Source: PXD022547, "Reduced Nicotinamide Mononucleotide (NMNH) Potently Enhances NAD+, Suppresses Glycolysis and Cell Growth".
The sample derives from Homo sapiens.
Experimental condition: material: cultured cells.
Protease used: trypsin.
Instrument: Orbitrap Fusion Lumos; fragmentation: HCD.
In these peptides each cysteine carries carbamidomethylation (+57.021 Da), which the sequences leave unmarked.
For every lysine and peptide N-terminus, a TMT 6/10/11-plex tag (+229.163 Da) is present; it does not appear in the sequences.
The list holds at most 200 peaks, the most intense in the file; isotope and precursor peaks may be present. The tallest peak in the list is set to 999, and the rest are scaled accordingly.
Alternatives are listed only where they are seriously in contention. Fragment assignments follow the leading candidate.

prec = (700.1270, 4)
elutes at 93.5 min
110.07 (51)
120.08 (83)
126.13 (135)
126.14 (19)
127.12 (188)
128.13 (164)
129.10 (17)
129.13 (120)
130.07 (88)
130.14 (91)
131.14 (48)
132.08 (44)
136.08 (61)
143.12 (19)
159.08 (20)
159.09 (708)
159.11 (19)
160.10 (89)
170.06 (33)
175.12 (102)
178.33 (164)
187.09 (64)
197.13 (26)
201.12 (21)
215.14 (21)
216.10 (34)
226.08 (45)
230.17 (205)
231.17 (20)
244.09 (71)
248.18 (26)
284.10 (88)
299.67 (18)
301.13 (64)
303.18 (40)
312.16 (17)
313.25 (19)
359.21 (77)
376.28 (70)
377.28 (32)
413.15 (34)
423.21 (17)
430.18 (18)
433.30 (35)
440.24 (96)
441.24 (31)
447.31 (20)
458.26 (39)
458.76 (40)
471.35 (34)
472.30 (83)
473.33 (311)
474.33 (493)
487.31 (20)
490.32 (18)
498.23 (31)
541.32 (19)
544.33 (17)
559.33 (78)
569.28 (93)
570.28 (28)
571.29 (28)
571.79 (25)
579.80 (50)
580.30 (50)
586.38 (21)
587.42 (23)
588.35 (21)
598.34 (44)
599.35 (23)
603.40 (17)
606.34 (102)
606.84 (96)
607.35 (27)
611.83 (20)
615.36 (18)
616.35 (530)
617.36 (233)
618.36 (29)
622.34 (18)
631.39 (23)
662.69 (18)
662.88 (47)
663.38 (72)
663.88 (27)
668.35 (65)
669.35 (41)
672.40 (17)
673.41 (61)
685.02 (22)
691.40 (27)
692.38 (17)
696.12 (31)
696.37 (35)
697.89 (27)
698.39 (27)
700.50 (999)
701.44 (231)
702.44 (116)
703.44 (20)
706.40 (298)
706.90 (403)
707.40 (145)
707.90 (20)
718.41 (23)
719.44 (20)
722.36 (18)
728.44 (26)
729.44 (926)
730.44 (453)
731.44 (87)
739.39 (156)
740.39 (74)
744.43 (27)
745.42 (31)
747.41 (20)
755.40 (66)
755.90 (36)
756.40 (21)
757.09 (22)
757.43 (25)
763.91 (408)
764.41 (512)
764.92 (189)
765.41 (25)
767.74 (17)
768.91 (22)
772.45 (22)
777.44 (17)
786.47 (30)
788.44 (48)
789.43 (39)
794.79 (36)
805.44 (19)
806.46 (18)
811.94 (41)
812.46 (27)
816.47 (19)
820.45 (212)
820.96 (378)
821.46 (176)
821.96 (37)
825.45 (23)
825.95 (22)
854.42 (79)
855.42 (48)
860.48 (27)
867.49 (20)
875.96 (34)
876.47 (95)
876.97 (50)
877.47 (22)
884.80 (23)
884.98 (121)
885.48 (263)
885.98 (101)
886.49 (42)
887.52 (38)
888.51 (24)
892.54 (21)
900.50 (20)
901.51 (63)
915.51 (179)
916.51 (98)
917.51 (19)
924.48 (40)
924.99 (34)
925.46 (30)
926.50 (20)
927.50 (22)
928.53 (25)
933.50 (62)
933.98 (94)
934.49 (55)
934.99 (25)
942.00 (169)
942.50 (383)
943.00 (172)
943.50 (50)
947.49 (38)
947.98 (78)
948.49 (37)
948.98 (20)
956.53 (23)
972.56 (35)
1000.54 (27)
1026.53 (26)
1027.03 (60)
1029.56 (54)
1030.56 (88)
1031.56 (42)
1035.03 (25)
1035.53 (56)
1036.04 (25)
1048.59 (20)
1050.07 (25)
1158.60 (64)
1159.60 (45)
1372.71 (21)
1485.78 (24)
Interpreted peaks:
y1 +R 175.12
y2 +Q 303.18
y3 +H 440.24
y4 +E 569.28
y5 +V 668.35
y6 +A 739.39
y7 +D 854.42
y8²⁺ +K 606.34
y9²⁺ +L 662.88
y10²⁺ +S 706.40
y11²⁺ +D 763.91
y12²⁺ +L 820.45
y13²⁺ +E 884.98
y14²⁺ +N 942.00
b1 +E 359.21
b2 +I 472.30
b3 +S 559.33
b4 +G 616.35
b5 +L 729.44
b6 +W 915.51
b7 +N 1029.56
b8 +E 1158.60
y3-NH3 423.21
y6-NH3 722.36
y11-NH3²⁺ 755.40
y12-NH3²⁺ 811.94
y13-H2O²⁺ 875.96
y15-NH3²⁺ 1026.53
b3-H2O 541.32
b4-H2O 598.34
a4 588.35
a5 701.44
a6 887.52
IS internal 201.12
NE-CO internal 216.10
NE-H2O internal 226.08
NE internal 244.09
WN internal 301.13
WNE internal 430.18
LK internal 471.35
KDA internal 544.33
LKD internal 586.38
DSLK internal 673.41
imm(H) 110.07
imm(W) 159.09
tag ion 230.17
reporter 126.13
reporter 127.12
reporter 128.13
reporter 129.13
reporter 130.14
reporter 131.14
imm(W)+i 160.10
tag ion+i 231.17
y4+i 570.28
b4-H2O+i 599.35
y8²⁺+i 606.84
b4+i 617.36
b4+2i 618.36
y9²⁺+i 663.38
y9²⁺+2i 663.88
y5+i 669.35
a5+i 702.44
a5+2i 703.44
y10²⁺+i 706.90
y10²⁺+2i 707.40
y10²⁺+3i 707.90
b5+i 730.44
b5+2i 731.44
y6+i 740.39
y11-NH3²⁺+i 755.90
y11-NH3²⁺+2i 756.40
y11²⁺+i 764.41
y11²⁺+2i 764.92
y11²⁺+3i 765.41
y12²⁺+i 820.96
y12²⁺+2i 821.46
y12²⁺+3i 821.96
y7+i 855.42
b6+i 916.51
y15-NH3²⁺+i 1027.03
b8+i 1159.60
Likeliest peptide: EISGLWNELDSLKDAVEHQR, probability 99%
Chemical formula: C117[13C]8H199N31[15N]2O39; Precursor mass error: -0.8 ppm; Explained intensity: 61%; Bond coverage: 19 of 19; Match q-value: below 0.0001; Protein match: Kinectin (KTN1, Q86UP2); Species: Homo sapiens; Observed mass: 2796.479 Da; Stretches of unproven order: none